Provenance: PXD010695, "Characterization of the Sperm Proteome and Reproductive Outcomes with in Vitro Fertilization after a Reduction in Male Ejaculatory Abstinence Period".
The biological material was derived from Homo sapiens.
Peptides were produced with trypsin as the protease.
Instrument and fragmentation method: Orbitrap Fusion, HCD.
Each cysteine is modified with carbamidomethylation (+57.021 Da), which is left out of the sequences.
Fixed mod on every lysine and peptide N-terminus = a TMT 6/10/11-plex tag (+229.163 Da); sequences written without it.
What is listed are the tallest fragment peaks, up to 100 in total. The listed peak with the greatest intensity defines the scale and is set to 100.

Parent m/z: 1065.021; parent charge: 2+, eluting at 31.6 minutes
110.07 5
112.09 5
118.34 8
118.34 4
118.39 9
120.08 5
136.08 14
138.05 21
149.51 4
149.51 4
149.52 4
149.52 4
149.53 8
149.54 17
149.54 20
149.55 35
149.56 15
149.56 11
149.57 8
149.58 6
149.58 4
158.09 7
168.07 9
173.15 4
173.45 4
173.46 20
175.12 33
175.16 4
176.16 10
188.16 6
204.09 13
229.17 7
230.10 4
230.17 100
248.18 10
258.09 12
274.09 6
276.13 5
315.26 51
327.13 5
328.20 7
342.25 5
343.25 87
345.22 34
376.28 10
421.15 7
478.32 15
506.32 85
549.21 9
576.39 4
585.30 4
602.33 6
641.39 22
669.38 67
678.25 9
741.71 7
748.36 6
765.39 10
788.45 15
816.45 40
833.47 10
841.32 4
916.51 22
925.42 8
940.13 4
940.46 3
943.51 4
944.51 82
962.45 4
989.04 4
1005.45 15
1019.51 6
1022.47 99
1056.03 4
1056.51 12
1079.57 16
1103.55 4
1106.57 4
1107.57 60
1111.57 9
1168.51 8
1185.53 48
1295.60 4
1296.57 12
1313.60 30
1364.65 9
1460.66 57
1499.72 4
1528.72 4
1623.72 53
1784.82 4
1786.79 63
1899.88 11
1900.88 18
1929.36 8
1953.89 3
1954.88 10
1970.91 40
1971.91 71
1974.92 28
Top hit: LYYFQYPCYQEGLR (0.99)
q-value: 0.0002; Source protein: DNA dC->dU-editing enzyme APOBEC-3C (APOBEC3C, Q9NRW3); Position in protein: 123-136; Neutral mass: 2128.027 Da
Fragment assignments: 230.17 intact tag, 1022.47 y8, 343.25 b1, 506.32 b2, 944.51 b5, 669.38 b3, 1786.79 y13, 1107.57 b6, 1460.66 y11, 1623.72 y12, 315.26 a1, 1185.53 y9, 816.45 b4, 345.22 y3, 175.12 y1, 1313.60 y10, 641.39 a3, 916.51 a5, 1079.57 a6, 478.32 a2, 1005.45 y8-NH3, 788.45 a4, 136.08 imm(Y), 1056.51 parent-NH3++, 258.09 int PC, 1296.57 y10-NH3, 765.39 y6, 549.21 int QYPC, 1364.65 b8, 678.25 int PCYQE, 1168.51 y9-NH3, 925.42 y7, 328.20 y3-NH3, 158.09 y1-NH3, 421.15 int YPC, 602.33 y5, 748.36 y6-NH3, 120.08 imm(F), 327.13 int YY, 276.13 int FQ, 112.09 imm(R-NH3), 1784.82 b11, 1056.03 parent-H2O++, 585.30 y5-NH3, 230.10 int PC-CO